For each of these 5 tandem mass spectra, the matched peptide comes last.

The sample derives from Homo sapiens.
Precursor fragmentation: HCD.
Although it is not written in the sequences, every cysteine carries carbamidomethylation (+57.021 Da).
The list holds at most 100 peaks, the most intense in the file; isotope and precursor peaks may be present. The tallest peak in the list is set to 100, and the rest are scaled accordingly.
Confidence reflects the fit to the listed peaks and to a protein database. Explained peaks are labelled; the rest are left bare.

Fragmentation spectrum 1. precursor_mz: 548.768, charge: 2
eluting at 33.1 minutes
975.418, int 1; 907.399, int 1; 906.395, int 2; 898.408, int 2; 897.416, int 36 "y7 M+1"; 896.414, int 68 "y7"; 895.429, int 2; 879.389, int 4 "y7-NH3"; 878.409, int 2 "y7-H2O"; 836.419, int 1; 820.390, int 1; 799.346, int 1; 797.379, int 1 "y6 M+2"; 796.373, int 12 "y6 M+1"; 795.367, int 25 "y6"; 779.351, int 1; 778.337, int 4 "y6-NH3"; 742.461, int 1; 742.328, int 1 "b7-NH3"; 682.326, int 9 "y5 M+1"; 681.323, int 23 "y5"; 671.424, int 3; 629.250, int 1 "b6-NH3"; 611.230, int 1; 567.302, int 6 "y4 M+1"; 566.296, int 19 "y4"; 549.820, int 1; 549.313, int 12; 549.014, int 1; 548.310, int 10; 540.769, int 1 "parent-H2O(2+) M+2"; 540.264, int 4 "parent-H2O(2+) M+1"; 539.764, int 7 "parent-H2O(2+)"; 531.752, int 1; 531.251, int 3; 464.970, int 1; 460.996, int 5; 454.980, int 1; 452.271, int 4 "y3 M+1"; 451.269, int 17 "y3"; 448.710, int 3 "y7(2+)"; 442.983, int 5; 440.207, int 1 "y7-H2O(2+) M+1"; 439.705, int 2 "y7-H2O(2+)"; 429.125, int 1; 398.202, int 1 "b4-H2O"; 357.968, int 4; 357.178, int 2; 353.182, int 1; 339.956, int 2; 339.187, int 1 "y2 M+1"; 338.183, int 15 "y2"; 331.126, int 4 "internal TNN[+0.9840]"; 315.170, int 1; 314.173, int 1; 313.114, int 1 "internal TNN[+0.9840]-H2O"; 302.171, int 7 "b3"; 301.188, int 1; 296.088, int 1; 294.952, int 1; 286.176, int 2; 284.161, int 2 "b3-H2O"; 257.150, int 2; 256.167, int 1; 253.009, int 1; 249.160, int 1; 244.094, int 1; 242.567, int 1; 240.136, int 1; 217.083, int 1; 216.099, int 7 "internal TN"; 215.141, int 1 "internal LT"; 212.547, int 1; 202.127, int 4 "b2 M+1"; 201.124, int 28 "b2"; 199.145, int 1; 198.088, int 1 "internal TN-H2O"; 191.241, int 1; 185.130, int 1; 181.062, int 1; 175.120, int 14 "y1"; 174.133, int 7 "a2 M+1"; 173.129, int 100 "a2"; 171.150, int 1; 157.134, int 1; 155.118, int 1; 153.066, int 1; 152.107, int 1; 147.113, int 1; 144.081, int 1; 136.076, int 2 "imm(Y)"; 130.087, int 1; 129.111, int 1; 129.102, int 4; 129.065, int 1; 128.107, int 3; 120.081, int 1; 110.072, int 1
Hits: {"SLTNN[+0.9840]DLYR": 0.99}
Theoretical neutral mass: 1095.5197 Da
Share of listed intensity explained: 82%
Bond coverage: 7 of 8
Source protein: Zinc finger CCHC-type and RNA-binding motif-containing protein 1 (ZCRB1, Q8TBF4)
Taxon: Homo sapiens

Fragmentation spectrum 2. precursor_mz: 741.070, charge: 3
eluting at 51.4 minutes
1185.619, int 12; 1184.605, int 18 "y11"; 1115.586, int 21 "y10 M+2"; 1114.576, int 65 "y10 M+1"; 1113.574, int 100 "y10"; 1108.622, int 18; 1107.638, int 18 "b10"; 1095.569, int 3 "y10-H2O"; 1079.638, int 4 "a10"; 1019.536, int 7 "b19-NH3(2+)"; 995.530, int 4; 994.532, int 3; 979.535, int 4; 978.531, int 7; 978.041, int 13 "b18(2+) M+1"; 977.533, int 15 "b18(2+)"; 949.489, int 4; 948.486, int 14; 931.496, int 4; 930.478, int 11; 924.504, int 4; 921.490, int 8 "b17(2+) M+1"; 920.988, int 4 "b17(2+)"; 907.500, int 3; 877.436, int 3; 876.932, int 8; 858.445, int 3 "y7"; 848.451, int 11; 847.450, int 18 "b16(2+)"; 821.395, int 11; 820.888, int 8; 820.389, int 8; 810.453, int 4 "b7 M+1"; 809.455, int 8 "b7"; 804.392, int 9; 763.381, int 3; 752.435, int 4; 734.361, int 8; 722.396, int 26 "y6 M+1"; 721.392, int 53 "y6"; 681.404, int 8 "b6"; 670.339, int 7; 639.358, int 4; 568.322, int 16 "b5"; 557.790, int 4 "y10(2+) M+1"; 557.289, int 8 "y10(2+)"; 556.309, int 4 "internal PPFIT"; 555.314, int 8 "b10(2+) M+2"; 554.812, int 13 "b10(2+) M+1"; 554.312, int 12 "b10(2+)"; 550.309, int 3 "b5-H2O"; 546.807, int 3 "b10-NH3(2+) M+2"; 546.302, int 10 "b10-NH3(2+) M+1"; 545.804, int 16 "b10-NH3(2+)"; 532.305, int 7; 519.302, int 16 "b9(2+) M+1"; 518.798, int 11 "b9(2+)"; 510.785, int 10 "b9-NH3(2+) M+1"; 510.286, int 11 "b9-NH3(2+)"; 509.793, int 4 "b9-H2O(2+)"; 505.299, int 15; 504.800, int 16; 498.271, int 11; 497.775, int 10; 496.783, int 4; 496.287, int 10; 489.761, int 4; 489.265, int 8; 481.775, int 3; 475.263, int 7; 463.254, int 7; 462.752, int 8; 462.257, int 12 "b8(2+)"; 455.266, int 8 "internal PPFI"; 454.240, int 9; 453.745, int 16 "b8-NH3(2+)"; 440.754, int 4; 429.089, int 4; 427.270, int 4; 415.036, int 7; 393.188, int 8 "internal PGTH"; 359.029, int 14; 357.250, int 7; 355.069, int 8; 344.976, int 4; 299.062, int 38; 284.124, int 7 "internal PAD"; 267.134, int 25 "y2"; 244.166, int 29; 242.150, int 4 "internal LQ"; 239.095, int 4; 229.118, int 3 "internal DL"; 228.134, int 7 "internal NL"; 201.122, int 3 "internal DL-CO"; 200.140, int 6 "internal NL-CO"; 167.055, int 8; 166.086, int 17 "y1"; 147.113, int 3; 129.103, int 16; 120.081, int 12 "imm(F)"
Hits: {"RKPADLQNLAPGTHPPFITF picked at isotope +1": 0.90}
Theoretical neutral mass: 2219.1851 Da
Share of listed intensity explained: 60%
Bond coverage: 12 of 19
Source protein: Chloride intracellular channel protein 4 (CLIC4, Q9Y696)
Taxon: Homo sapiens

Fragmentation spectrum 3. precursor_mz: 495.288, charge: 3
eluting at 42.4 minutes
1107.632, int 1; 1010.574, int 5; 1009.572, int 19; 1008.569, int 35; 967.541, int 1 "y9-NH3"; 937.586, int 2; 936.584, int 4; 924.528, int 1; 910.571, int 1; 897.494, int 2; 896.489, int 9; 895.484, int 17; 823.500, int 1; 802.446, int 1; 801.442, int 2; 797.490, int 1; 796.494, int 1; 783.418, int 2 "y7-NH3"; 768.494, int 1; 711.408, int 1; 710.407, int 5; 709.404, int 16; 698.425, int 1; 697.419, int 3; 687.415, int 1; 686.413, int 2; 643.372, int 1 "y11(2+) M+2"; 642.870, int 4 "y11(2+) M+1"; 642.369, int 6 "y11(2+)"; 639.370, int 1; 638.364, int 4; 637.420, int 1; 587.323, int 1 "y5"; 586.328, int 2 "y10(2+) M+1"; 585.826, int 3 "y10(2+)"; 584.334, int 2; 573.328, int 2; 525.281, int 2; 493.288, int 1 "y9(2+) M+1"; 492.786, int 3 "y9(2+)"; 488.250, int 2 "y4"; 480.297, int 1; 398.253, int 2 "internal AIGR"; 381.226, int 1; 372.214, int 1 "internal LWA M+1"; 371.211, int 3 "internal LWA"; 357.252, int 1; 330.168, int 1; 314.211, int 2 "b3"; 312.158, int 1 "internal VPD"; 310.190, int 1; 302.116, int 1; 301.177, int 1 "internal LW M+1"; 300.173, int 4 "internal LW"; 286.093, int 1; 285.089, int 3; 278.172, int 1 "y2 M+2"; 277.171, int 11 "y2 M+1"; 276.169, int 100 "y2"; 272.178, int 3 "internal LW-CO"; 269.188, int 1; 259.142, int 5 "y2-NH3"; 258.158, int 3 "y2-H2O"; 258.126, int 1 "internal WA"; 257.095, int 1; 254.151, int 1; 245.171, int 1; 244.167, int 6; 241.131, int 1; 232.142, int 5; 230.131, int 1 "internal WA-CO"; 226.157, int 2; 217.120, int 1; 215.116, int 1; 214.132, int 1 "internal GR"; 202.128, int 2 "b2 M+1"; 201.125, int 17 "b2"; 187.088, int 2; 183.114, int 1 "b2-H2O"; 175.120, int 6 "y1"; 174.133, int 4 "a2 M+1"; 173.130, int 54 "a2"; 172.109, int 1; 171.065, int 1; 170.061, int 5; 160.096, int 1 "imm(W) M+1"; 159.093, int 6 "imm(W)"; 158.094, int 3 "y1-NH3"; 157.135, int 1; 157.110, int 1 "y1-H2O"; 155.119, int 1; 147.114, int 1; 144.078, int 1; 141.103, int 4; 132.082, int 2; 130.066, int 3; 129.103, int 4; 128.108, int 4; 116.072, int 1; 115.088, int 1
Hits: {"TVLWAIGRVPDTR": 0.99}
Theoretical neutral mass: 1482.8307 Da
Share of listed intensity explained: 56%
Bond coverage: 7 of 12
Source protein: Thioredoxin reductase 2, mitochondrial (TXNRD2, Q9NNW7)
Taxon: Homo sapiens

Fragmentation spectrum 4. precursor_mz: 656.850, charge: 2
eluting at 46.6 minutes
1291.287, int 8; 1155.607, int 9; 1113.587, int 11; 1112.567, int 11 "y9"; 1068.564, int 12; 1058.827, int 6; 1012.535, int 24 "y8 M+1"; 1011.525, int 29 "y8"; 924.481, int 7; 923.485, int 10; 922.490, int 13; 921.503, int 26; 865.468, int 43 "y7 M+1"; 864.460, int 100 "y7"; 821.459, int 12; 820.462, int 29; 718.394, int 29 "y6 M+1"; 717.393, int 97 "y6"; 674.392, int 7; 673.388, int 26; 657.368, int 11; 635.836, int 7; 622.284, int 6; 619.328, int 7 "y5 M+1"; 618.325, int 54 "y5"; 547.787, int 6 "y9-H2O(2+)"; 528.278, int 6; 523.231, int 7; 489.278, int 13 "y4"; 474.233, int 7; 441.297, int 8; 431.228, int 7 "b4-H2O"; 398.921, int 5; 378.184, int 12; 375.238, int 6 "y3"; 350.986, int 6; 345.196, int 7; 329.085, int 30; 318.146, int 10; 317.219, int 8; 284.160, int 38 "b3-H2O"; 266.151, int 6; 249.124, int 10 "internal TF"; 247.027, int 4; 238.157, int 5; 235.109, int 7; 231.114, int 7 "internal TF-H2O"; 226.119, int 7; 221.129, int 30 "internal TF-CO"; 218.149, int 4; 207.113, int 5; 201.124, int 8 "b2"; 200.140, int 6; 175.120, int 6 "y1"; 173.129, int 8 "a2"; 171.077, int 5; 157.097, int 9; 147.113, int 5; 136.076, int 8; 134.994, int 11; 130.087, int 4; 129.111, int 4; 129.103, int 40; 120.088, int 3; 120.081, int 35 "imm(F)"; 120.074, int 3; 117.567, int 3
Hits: {"LSTFFVENSLR": 0.99}
Theoretical neutral mass: 1311.6823 Da
Share of listed intensity explained: 56%
Bond coverage: 8 of 10
Source protein: Conserved oligomeric Golgi complex subunit 6 (COG6, Q9Y2V7)
Taxon: Homo sapiens

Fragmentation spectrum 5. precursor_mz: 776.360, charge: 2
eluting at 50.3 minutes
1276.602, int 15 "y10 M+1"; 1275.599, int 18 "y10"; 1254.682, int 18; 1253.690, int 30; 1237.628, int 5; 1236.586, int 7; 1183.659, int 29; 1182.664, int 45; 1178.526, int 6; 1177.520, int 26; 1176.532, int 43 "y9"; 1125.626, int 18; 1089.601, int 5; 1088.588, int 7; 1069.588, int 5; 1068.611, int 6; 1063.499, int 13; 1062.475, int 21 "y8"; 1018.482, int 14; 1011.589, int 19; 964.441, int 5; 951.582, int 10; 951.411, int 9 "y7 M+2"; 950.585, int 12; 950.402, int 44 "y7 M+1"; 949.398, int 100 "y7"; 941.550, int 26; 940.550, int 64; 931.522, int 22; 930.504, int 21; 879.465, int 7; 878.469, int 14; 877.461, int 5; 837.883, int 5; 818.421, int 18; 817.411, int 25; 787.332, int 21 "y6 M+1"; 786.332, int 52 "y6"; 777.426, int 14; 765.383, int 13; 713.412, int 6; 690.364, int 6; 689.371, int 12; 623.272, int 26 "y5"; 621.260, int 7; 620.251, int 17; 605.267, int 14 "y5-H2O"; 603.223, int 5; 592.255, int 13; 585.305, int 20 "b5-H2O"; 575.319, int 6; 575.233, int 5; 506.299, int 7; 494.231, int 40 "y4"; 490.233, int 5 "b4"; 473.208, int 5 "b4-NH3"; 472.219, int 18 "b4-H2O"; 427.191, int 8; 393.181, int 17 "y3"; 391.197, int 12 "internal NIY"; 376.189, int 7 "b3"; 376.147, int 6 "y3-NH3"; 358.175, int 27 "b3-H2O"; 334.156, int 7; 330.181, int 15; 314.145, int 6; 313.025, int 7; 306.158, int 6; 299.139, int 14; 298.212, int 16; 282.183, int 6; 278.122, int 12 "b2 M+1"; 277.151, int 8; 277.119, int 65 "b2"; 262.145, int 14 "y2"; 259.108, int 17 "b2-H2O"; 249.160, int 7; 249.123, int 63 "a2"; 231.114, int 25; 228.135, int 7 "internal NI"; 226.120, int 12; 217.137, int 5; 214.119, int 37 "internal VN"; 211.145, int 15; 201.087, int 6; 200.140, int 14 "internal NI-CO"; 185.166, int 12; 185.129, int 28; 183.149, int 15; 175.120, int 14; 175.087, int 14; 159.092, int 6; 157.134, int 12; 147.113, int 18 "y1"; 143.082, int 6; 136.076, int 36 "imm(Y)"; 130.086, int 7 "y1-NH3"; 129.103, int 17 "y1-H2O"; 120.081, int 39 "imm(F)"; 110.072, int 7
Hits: {"EFVNIYYETMDK": 0.99}
Theoretical neutral mass: 1550.6963 Da
Share of listed intensity explained: 50%
Bond coverage: 10 of 11
Source protein: NTF2-related export protein 2 (NXT2, Q9NPJ8)
Taxon: Homo sapiens